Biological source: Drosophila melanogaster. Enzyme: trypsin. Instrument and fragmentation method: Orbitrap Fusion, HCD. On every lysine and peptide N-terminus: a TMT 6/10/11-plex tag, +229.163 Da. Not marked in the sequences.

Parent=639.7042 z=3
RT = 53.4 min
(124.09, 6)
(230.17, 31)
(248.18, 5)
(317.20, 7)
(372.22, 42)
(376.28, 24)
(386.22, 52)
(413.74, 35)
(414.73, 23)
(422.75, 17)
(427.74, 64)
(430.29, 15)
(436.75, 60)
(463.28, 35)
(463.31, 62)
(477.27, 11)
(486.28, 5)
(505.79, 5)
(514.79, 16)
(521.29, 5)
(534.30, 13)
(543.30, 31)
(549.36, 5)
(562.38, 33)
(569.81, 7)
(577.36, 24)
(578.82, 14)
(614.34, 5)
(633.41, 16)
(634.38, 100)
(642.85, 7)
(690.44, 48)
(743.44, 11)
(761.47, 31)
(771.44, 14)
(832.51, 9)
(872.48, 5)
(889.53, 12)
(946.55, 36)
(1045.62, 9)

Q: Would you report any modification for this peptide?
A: Negative.

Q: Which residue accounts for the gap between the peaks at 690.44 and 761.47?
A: Spacing 71.03 -> alanine (A), residue mass 71.04.

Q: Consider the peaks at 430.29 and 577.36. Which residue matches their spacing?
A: The gap is 147.07, which matches phenylalanine (F), residue mass 147.07.

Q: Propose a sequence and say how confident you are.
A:
- SLFGHTVGGAAGAVSK (near certain)

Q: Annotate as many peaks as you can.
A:
intact tag 230.17
b1 317.20
y1 376.28
b5++ 386.22
b6-H2O++ 427.74
b2 430.29
b6++ 436.75
y2 463.31
b7-H2O++ 477.27
b7++ 486.28
b8-H2O++ 505.79
b8++ 514.79
b9-H2O++ 534.30
b9++ 543.30
a3 549.36
y3 562.38
b10-H2O++ 569.81
b3 577.36
b10++ 578.82
b11++ 614.34
y4 633.41
b4 634.38
b12++ 642.85
y5 690.44
a5 743.44
y6 761.47
b5 771.44
y7 832.51
b6 872.48
y8 889.53
y9 946.55
y10 1045.62

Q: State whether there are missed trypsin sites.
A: Zero.

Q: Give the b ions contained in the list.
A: b1, b2, b3, b4, b5, b6, b7, b8, b9, b10, b11 and b12.

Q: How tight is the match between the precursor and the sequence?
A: m/z calculated: 639.7035. Resulting error: +1.2 ppm.